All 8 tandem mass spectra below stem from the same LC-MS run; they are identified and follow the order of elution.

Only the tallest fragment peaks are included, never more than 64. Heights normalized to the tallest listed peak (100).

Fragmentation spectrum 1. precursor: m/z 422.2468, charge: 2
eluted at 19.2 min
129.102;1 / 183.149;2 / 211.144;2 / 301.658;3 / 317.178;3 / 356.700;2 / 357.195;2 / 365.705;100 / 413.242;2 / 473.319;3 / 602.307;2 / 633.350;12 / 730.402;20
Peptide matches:
#1 IPC[+57.0215]LRGK, probability 0.95
Cleavages seen: 3 of 6
Matched peaks: 129.10 is y1-H2O | 183.15 is a2 | 211.14 is b2 | 317.18 is y5++ | 357.20 is y6-NH3++ | 365.71 is y6++ | 413.24 is precursor-H2O++ | 473.32 is y4 | 633.35 is y5 | 730.40 is y6

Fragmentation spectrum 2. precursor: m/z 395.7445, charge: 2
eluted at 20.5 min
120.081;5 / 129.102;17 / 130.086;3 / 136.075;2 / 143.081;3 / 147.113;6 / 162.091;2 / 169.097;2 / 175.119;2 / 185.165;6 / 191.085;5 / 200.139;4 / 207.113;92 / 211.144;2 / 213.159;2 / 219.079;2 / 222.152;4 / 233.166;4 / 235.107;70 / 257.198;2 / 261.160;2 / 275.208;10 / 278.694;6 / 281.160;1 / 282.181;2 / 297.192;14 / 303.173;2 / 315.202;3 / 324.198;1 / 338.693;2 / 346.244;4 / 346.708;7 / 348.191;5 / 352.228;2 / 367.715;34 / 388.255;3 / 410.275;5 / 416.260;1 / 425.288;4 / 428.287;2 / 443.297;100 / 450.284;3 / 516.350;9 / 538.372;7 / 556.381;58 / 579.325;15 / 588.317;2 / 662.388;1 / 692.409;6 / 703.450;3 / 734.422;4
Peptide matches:
#1 SFLPAKK, probability 0.99
Cleavages seen: 6 of 6
Matched peaks: 120.08 is immonium F | 129.10 is y1-H2O | 130.09 is y1-NH3 | 147.11 is y1 | 169.10 is PA internal | 200.14 is AK internal | 207.11 is a2 | 211.14 is LP internal | 222.15 is y4++ | 233.17 is FL-CO internal | 235.11 is b2 | 257.20 is y2-H2O | 261.16 is FL internal | 275.21 is y2 | 278.69 is y5++ | 282.18 is LPA internal | 297.19 is PAK internal | 346.24 is y3 | 348.19 is b3 | 352.23 is y6++ | 410.28 is LPAK internal | 425.29 is y4-H2O | 443.30 is y4 | 556.38 is y5 | 703.45 is y6

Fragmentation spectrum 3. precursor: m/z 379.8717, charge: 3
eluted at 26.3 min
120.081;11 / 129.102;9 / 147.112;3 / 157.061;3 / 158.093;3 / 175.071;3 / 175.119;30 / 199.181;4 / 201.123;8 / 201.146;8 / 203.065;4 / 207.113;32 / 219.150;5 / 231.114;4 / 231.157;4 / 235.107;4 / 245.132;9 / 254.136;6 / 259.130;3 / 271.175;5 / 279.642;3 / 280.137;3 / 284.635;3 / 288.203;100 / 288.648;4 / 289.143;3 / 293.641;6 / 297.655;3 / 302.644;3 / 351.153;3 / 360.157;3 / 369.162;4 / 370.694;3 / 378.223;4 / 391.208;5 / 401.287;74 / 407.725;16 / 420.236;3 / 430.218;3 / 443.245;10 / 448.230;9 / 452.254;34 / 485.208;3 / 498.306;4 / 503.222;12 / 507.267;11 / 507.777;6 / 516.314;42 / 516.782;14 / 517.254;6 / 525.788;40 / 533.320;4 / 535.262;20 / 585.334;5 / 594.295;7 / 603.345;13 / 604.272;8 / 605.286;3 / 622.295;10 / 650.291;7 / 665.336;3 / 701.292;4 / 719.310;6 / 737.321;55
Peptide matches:
#1 SFRGSSDLIR, probability 0.99
Cleavages seen: 9 of 9
Matched peaks: 120.08 is immonium F | 157.06 is SS-H2O internal | 158.09 is y1-NH3 | 175.07 is SS internal | 175.12 is y1 | 201.15 is y3++ | 203.07 is SD internal | 207.11 is a2 | 235.11 is b2 | 259.13 is b5-H2O++ | 271.18 is y2-NH3 | 288.20 is y2 | 302.64 is b6-H2O++ | 360.16 is b7-H2O++ | 369.16 is b7++ | 391.21 is b3 | 401.29 is y3 | 420.24 is a4 | 430.22 is b4-H2O | 443.25 is y8-H2O++ | 448.23 is b4 | 452.25 is y8++ | 498.31 is y4-H2O | 507.27 is a5 | 516.31 is y4 | 516.78 is y9-H2O++ | 517.25 is b5-H2O | 525.79 is y9++ | 535.26 is b5 | 585.33 is y5-H2O | 594.30 is a6 | 603.35 is y5 | 622.30 is b6 | 719.31 is b7-H2O | 737.32 is b7

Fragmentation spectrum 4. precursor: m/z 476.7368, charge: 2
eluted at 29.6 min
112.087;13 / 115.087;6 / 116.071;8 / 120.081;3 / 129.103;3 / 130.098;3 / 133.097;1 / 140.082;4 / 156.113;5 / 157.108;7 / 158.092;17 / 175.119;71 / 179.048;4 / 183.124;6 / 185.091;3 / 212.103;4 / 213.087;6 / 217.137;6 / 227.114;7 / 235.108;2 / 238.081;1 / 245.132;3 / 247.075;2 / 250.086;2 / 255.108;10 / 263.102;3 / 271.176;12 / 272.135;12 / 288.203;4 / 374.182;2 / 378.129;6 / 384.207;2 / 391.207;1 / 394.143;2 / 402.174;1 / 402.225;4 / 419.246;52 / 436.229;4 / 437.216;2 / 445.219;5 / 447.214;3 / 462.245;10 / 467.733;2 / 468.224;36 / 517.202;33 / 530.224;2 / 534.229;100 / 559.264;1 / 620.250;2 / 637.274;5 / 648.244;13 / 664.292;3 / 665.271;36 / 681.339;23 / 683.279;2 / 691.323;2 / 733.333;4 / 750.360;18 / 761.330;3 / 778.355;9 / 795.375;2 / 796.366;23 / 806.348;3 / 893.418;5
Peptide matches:
#1 RDFDMLR, probability 0.98
Cleavages seen: 5 of 6
Matched peaks: 112.09 is immonium R-NH3 | 120.08 is immonium F | 157.11 is y1-H2O | 158.09 is y1-NH3 | 175.12 is y1 | 217.14 is ML-CO internal | 235.11 is DF-CO internal | 245.13 is ML internal | 247.08 is DM internal | 255.11 is b2-NH3 | 263.10 is DF internal | 271.18 is y2-NH3 | 272.14 is b2 | 288.20 is y2 | 378.13 is DFD internal | 391.21 is a3 | 394.14 is FDM internal | 402.17 is b3-NH3 | 419.25 is y3 | 467.73 is precursor-H2O++ | 468.22 is precursor-NH3++ | 517.20 is b4-NH3 | 534.23 is b4 | 637.27 is a5 | 648.24 is b5-NH3 | 665.27 is b5 | 681.34 is y5 | 750.36 is a6 | 761.33 is b6-NH3 | 778.36 is b6 | 796.37 is y6

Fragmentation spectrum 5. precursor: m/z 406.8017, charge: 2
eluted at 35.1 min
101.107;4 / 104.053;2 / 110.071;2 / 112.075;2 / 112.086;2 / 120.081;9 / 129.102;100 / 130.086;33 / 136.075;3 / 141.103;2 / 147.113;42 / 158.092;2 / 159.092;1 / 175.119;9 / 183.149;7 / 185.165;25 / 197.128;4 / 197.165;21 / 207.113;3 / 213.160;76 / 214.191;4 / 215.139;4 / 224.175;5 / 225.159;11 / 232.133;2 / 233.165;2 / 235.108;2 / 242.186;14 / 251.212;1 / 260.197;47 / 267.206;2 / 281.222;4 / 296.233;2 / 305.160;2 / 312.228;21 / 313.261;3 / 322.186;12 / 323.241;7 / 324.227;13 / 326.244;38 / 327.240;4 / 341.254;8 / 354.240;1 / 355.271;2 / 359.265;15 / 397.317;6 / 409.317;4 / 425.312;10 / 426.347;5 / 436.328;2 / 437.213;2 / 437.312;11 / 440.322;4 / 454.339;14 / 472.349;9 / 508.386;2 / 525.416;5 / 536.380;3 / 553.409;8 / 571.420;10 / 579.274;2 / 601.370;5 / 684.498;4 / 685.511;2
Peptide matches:
#1 KLVLVLK, probability 0.99
Cleavages seen: 6 of 6
Matched peaks: 101.11 is a1 | 129.10 is y1-H2O | 130.09 is y1-NH3 | 147.11 is y1 | 214.19 is a2 | 224.18 is b2-H2O | 225.16 is b2-NH3 | 242.19 is b2 | 260.20 is y2 | 312.23 is VLV internal | 313.26 is a3 | 323.24 is b3-H2O | 324.23 is b3-NH3 | 326.24 is LVL internal | 341.25 is b3 | 359.27 is y3 | 425.31 is LVLV internal | 426.35 is a4 | 436.33 is b4-H2O | 437.31 is b4-NH3 | 454.34 is b4 | 472.35 is y4 | 525.42 is a5 | 536.38 is b5-NH3 | 553.41 is b5 | 571.42 is y5 | 684.50 is y6

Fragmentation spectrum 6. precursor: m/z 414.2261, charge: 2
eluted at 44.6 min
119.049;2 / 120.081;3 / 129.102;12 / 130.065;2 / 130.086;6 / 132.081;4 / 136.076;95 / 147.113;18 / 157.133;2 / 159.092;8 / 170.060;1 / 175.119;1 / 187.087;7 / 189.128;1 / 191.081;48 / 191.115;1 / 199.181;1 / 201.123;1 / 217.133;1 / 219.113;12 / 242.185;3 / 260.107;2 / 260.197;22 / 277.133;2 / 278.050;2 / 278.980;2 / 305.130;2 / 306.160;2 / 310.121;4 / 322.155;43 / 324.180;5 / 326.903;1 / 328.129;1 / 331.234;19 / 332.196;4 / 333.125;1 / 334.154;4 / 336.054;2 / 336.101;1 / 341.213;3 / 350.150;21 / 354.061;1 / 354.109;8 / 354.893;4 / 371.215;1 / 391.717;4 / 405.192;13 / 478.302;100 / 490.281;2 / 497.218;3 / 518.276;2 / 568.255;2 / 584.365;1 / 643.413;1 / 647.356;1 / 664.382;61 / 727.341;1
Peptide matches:
#1 YWFALK, probability 0.98
Cleavages seen: 5 of 5
Matched peaks: 120.08 is immonium F | 129.10 is y1-H2O | 130.09 is y1-NH3 | 136.08 is immonium Y | 147.11 is y1 | 159.09 is immonium W | 219.11 is FA internal | 242.19 is y2-H2O | 260.20 is y2 | 306.16 is WF-CO internal | 322.16 is a2 | 324.18 is y5-NH3++ | 331.23 is y3 | 332.20 is FAL internal | 334.15 is WF internal | 350.15 is b2 | 405.19 is WFA internal | 478.30 is y4 | 497.22 is b3 | 518.28 is WFAL internal | 568.26 is b4 | 647.36 is y5-NH3 | 664.38 is y5

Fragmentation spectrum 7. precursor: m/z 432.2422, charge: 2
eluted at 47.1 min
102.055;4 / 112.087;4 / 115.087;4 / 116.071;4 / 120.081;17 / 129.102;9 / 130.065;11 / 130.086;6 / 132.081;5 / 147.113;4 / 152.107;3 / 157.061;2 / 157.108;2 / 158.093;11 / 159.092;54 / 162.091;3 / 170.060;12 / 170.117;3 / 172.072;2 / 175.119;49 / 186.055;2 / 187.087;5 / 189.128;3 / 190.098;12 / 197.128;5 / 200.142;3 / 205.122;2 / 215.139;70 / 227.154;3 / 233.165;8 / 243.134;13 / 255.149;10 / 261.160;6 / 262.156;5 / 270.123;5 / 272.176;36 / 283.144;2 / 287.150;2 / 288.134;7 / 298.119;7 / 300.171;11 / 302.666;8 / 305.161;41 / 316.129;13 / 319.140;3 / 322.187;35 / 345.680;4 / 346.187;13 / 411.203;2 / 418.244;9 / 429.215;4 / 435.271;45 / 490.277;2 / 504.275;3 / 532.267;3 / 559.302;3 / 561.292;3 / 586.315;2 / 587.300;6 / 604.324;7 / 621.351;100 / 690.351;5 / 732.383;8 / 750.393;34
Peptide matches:
#1 LEWIFR, probability 0.99
Cleavages seen: 5 of 5
Matched peaks: 102.06 is immonium E | 112.09 is immonium R-NH3 | 120.08 is immonium F | 157.11 is y1-H2O | 158.09 is y1-NH3 | 159.09 is immonium W | 175.12 is y1 | 215.14 is a2 | 233.17 is IF-CO internal | 243.13 is b2 | 261.16 is IF internal | 272.18 is WI-CO internal | 288.13 is EW-CO internal | 298.12 is EW-H2O internal | 300.17 is WI internal | 302.67 is y4-NH3++ | 305.16 is y2-NH3 | 316.13 is EW internal | 322.19 is y2 | 411.20 is b3-H2O | 418.24 is y3-NH3 | 429.22 is b3 | 435.27 is y3 | 604.32 is y4-NH3 | 621.35 is y4 | 732.38 is y5-H2O | 750.39 is y5

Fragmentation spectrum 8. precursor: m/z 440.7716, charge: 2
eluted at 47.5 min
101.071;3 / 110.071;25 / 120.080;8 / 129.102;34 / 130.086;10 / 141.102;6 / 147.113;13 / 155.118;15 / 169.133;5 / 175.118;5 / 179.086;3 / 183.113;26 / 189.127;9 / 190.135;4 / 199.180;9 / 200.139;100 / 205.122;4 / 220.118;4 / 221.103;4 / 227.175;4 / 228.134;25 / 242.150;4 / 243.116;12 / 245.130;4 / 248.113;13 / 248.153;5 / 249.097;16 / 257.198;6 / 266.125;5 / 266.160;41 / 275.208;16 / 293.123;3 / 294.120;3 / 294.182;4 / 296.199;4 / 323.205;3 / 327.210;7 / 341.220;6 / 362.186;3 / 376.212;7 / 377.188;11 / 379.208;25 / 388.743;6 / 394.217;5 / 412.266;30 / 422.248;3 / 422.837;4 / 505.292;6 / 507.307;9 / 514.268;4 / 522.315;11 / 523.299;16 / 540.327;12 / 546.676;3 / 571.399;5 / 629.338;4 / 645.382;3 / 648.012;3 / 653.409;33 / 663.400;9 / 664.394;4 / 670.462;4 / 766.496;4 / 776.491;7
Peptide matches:
#1 NLIQHKK, probability 0.99
Cleavages seen: 6 of 6
Matched peaks: 101.07 is immonium Q | 110.07 is immonium H | 129.10 is y1-H2O | 130.09 is y1-NH3 | 147.11 is y1 | 199.18 is LI-CO internal | 200.14 is a2 | 227.18 is LI internal | 228.13 is b2 | 242.15 is IQ internal | 257.20 is y2-H2O | 266.13 is QH internal | 266.16 is HK internal | 275.21 is y2 | 323.21 is b3-H2O | 327.21 is y5++ | 341.22 is b3 | 379.21 is IQH internal | 412.27 is y3 | 507.31 is IQHK internal | 522.32 is y4-H2O | 523.30 is y4-NH3 | 540.33 is y4 | 653.41 is y5 | 766.50 is y6

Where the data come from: Experimental condition: run type: standard. Fragmentation was carried out by HCD. The sample consists of synthetic peptides.